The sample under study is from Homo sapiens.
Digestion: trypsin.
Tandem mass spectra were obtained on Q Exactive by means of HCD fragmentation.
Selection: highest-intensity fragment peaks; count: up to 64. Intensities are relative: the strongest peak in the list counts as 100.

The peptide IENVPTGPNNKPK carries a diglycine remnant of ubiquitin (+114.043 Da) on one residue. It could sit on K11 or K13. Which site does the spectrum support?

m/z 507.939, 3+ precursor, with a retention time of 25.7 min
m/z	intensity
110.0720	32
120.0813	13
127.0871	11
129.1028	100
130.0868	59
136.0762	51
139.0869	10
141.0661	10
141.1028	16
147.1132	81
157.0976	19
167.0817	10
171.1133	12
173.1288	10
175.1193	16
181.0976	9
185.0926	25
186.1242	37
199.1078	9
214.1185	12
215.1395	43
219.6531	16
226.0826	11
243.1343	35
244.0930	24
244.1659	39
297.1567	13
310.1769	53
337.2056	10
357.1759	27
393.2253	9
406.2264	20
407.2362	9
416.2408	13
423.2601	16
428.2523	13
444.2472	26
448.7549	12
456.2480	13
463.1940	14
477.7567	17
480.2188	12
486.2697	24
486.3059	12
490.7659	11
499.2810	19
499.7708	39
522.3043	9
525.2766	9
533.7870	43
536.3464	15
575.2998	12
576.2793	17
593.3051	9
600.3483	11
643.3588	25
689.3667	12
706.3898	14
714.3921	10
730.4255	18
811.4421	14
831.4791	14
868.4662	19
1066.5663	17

K11 is the site: IENVPTGPNNK(+114.04)PK. The evidence from y1 at 147.1132 and y2 at 244.1659 fits K11 and not K13.

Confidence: 0.99
Fragment assignments:
  129.1028 y1-H2O
  130.0868 y1-NH3
  147.1132 y1
  215.1395 a2
  243.1343 b2
  244.1659 y2
  357.1759 b3
  406.2264 y6 2+
  428.2523 a4
  456.2480 b4
  486.3059 y3
  525.2766 y9-NH3 2+
  533.7870 y9 2+
  600.3483 y4
  714.3921 y5
  811.4421 y6
  868.4662 y7
  1066.5663 y9